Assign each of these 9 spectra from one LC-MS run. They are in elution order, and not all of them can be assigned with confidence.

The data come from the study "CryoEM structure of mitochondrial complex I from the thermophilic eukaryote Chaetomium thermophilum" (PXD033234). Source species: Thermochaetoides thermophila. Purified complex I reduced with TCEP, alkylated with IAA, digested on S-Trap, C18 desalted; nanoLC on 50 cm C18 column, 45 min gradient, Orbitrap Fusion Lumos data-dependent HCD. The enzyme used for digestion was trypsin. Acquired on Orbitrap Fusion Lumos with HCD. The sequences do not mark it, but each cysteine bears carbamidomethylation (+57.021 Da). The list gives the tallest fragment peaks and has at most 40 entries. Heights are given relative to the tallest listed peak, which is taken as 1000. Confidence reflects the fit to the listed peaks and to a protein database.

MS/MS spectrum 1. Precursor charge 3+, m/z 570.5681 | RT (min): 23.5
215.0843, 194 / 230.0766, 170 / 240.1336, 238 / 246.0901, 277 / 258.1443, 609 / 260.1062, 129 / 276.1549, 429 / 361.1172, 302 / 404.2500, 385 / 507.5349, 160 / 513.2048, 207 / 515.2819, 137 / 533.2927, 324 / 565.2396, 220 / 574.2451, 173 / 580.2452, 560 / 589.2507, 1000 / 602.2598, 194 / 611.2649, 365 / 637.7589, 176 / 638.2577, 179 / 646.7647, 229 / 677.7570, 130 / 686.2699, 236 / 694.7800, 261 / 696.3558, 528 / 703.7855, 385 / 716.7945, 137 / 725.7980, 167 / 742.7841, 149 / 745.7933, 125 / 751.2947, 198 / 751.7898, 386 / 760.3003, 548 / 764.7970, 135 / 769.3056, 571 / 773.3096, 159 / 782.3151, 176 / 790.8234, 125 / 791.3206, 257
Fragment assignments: [(258.14, "y2-H2O"), (696.36, "y5"), (276.15, "y2"), (404.25, "y3"), (533.29, "y4"), (791.32, "y13++"), (782.32, "y13-H2O++"), (725.80, "y12++"), (515.28, "y4-H2O"), (716.79, "y12-H2O++"), (260.11, "b3")]
Possible peptides:
* GAMNDPSTSEYEKEK with an aluminium ion in place of three protons (+23.958 Da); the site is not settled [low, 40%]

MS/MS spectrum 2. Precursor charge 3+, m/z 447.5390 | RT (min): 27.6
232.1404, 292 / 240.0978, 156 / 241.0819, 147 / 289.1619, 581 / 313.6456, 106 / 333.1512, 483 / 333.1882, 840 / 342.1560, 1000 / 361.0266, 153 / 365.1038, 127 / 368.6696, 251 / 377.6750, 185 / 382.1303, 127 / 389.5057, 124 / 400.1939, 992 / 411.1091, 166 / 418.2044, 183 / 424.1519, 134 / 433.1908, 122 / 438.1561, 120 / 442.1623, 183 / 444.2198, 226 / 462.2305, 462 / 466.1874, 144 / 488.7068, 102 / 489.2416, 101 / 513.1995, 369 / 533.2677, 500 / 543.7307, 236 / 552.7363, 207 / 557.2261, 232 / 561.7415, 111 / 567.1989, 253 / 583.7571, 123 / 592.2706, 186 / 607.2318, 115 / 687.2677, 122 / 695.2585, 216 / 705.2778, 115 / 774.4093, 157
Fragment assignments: [(333.19, "y3"), (533.27, "y5"), (462.23, "y4"), (232.14, "y2"), (567.20, "b5"), (444.22, "y4-H2O"), (695.26, "b7"), (411.11, "QE(+23.96)E internal"), (774.41, "y8"), (583.76, "y11-H2O++"), (438.16, "b4")]
Possible peptides:
* GVQEEAGLAETGR and an aluminium ion in place of three protons (+23.958 Da), position not fixed by the fragments [high, 90%]

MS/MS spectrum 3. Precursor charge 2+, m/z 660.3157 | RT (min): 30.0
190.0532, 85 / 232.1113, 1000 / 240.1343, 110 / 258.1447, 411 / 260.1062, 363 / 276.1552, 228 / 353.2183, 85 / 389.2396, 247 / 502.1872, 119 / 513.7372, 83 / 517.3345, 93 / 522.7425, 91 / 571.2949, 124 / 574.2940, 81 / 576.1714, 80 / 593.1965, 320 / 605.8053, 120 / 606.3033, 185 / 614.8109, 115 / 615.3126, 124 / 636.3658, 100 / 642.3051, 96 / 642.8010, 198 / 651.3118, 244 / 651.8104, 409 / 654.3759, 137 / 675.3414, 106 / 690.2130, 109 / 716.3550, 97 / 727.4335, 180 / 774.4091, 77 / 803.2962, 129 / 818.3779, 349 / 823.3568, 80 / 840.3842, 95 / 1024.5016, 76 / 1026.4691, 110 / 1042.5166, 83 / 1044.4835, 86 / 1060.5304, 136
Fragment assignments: [(232.11, "a2"), (258.14, "y2-H2O"), (260.11, "b2"), (389.24, "y3"), (651.31, "parent-H2O++"), (276.16, "y2"), (727.43, "y6-NH3"), (1060.53, "y8"), (803.30, "b6"), (571.29, "y9-H2O++"), (1026.47, "b8-H2O"), (690.21, "b5"), (517.33, "y4"), (522.74, "b8++"), (1044.48, "b8"), (513.74, "b8-H2O++"), (1042.52, "y8-H2O"), (576.17, "b4")]
Possible peptides:
* CVYENLKLEK plus an aluminium ion in place of three protons (+23.958 Da), site not determined [high, 90%]

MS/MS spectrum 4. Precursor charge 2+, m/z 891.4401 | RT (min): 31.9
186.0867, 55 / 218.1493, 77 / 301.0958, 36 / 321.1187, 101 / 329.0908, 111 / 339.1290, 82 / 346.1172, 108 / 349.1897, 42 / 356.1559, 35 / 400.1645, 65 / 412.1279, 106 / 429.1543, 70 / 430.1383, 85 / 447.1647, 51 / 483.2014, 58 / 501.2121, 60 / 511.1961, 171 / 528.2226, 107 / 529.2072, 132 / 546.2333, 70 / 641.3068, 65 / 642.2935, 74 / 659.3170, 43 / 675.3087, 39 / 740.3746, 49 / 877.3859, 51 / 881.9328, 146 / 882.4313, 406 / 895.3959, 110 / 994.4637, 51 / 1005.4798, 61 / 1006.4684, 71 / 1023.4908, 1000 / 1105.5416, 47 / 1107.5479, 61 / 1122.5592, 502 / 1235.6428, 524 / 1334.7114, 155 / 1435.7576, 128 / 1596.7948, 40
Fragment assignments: [(1023.49, "y8"), (1235.64, "y10"), (1122.56, "y9"), (882.43, "parent-NH3++"), (1334.71, "y11"), (881.93, "parent-H2O++"), (529.21, "b5-NH3"), (1435.76, "y12"), (329.09, "b3-NH3"), (346.12, "b3"), (528.22, "b5-H2O"), (430.14, "b4-NH3"), (218.15, "y2"), (642.29, "b6-NH3"), (1006.47, "y8-NH3"), (429.15, "b4-H2O"), (546.23, "b5"), (641.31, "b6-H2O"), (1005.48, "y8-H2O"), (186.09, "b2"), (447.16, "b4"), (740.37, "b7-H2O"), (1105.54, "y9-NH3"), (659.32, "b6"), (349.19, "y3"), (675.31, "PYREE internal")]
Possible peptides:
* QGCTVIVPYREEMAK at M+1 [very high, 99%]

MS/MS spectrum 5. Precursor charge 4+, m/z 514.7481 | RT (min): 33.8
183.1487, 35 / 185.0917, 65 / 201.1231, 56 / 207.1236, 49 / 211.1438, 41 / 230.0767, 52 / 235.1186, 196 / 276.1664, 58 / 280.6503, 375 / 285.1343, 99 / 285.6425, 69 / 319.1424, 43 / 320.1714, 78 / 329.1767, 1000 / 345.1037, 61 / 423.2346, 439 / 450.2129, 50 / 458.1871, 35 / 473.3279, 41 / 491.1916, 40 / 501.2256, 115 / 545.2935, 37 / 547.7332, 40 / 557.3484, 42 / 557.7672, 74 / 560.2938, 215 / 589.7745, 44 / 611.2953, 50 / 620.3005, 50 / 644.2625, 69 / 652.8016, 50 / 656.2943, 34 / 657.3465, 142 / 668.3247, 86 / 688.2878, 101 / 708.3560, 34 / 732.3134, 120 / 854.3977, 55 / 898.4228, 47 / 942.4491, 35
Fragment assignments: no ion series assigned
Possible peptides: not identified

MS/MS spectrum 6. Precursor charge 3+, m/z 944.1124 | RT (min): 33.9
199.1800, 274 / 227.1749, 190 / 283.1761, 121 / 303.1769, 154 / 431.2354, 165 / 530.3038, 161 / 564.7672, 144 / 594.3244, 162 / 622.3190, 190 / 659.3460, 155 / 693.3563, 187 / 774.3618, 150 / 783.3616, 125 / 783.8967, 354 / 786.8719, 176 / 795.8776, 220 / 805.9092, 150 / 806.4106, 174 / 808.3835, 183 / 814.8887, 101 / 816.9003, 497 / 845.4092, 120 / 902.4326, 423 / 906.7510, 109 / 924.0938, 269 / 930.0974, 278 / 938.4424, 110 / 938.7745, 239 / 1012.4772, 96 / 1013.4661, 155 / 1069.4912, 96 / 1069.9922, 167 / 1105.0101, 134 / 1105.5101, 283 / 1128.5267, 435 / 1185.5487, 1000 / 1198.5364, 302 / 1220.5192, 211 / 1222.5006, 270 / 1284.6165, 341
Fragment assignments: [(1185.55, "y12"), (1128.53, "y11"), (902.43, "y9"), (1284.62, "y13"), (1105.51, "y21++ iso1"), (199.18, "a2"), (938.77, "parent-NH3+++ iso1"), (1220.52, "b10"), (227.17, "b2"), (622.32, "b5"), (693.36, "b6"), (808.38, "b7"), (806.41, "y16++ iso1"), (1069.99, "y20++ iso1"), (431.24, "y4"), (594.32, "a5"), (530.30, "y5"), (659.35, "y6"), (1013.47, "y10-H2O"), (303.18, "y3"), (805.91, "y16++"), (564.77, "y11++"), (1105.01, "y21++"), (845.41, "y8"), (938.44, "parent-NH3+++"), (814.89, "b14-NH3++"), (1069.49, "y20++")]
Possible peptides:
* LLEEHADQFDPTKVGPEGGEEVQGAR, carrying a sodium ion in place of a proton (+21.982 Da) at an undetermined site [high, 90%]

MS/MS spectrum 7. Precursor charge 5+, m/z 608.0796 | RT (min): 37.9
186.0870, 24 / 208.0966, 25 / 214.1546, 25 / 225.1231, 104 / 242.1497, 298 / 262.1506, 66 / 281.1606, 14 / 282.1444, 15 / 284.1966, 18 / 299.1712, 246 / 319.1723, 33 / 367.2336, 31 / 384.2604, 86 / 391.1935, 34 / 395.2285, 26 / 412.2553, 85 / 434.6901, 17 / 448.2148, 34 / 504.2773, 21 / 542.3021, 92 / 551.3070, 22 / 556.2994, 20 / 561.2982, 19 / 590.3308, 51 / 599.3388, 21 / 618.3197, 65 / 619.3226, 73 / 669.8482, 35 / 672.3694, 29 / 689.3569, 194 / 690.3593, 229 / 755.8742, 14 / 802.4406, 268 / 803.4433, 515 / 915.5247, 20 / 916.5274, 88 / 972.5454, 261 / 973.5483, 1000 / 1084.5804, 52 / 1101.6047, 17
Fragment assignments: [(262.15, "y2"), (669.85, "b11++"), (448.21, "y4"), (319.17, "y3"), (561.30, "y5"), (434.69, "y8++")]
Possible peptides:
* LPKEEDERVLEWDGEVDEGPELEGSR, carrying an aluminium ion in place of three protons (+23.958 Da) at an undetermined site [low, 40%]

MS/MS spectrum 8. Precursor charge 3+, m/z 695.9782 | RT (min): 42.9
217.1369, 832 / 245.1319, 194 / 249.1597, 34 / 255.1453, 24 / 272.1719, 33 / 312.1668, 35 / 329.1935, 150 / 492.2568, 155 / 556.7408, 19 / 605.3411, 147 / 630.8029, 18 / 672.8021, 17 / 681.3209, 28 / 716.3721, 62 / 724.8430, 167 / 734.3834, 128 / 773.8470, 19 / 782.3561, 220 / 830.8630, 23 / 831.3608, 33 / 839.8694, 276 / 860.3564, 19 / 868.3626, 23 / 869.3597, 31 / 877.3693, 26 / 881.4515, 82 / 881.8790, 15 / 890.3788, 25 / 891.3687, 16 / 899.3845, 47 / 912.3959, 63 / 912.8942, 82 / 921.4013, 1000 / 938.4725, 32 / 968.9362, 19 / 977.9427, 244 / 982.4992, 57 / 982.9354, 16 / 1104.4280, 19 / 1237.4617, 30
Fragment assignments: no ion series assigned
Possible peptides: no reliable match

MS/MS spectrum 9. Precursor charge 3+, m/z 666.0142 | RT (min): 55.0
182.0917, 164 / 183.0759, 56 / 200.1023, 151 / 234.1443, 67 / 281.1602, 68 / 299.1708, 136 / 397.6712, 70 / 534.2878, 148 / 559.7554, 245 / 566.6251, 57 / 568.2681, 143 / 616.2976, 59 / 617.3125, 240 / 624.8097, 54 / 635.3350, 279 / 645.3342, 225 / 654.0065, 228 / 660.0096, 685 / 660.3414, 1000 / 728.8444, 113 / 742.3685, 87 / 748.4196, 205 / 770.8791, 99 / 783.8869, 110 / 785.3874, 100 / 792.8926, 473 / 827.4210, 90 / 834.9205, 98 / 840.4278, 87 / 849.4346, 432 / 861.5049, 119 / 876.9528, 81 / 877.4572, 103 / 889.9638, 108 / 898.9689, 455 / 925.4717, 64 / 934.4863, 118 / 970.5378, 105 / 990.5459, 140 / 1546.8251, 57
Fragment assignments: [(660.34, "parent-NH3+++"), (660.01, "parent-H2O+++"), (792.89, "y15++"), (898.97, "y17++"), (849.43, "y16++"), (635.34, "y7"), (748.42, "y8"), (182.09, "b2-H2O"), (200.10, "b2"), (534.29, "y6"), (990.55, "y10"), (299.17, "b3"), (861.50, "y9"), (934.49, "y18++"), (783.89, "y15-H2O++"), (889.96, "y17-H2O++"), (840.43, "y16-H2O++"), (742.37, "y14++"), (281.16, "b3-H2O"), (234.14, "y2"), (566.63, "y16+++"), (183.08, "b2-NH3")]
Possible peptides:
* QAVITNELVEIITGATASK, carrying a calcium ion in place of two protons (+37.947 Da) at an undetermined site [high, 90%]